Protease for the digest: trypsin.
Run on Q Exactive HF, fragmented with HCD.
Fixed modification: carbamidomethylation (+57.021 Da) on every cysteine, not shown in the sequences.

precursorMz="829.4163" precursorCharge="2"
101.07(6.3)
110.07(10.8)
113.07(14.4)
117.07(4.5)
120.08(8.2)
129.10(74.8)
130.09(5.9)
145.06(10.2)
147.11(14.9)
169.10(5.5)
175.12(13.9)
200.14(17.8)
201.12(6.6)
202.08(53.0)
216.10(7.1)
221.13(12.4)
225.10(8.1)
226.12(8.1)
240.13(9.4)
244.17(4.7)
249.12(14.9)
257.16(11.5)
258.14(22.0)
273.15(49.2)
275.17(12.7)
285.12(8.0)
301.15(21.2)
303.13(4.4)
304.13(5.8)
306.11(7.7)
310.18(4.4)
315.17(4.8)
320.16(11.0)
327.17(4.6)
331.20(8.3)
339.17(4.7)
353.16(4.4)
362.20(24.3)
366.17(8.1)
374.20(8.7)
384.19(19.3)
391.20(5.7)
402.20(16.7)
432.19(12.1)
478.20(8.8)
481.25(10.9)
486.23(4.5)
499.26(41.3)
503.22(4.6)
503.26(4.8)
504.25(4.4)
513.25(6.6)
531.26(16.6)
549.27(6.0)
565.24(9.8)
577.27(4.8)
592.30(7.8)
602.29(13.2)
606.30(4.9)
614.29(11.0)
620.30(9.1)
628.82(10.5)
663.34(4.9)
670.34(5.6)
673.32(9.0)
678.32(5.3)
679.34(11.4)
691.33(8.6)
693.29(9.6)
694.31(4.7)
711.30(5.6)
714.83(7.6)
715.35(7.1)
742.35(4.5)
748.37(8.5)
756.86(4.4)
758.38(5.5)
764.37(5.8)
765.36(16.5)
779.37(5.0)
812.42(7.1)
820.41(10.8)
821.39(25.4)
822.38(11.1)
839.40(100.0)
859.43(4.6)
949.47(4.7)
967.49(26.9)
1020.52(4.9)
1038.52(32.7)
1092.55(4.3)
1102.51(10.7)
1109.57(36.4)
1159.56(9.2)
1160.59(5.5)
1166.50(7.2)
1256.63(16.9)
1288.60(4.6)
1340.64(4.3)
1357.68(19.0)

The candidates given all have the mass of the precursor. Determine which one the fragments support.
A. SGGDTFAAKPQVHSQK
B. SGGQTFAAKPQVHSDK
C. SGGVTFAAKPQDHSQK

Candidate C. Matched b and y fragment ions: 7 for A, 4 for B and 22 for C.

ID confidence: 99%
Fragment ions: 839.40 y7, 129.10 y1-18, 202.08 b3, 273.15 a4, 499.26 y4, 1109.57 y10, 1038.52 y9, 967.49 y8, 821.39 y7-18, 362.20 y3, 258.14 y2-17, 301.15 b4, 384.19 b5-18, 1357.68 y12, 200.14 internal AK, 1256.63 y11, 402.20 b5, 531.26 b6-18, 249.12 internal TF, 147.11 y1, 602.29 b7-18, 275.17 y2, 221.13 internal TF-28, 257.16 y2-18, 679.34 y12^2, 822.38 y7-17, 320.16 internal TFA, 614.29 y5, 481.25 y4-18, 110.07 imm(H), 820.41 prec-18^2, 628.82 y11^2, 145.06 b2, 693.29 internal PQDHSQ, 1159.56 b12, 620.30 b7, 673.32 b8-18, 478.20 internal PQDH, 374.20 a5, 691.33 b8, 120.08 imm(F), 226.12 internal PQ, 225.10 internal HS, 592.30 a7, 216.10 internal SQ, 201.12 internal VT, 101.07 imm(Q), 549.27 b6, 130.09 y1-17, 391.20 internal TFAA, 670.34 y12-18^2, 1020.52 y9-18, 663.34 a8, 315.17 internal GGVT, 949.47 y8-18, 742.35 y6, 117.07 a2, 353.16 internal HSQ, 1340.64 y12-17, 1092.55 y10-17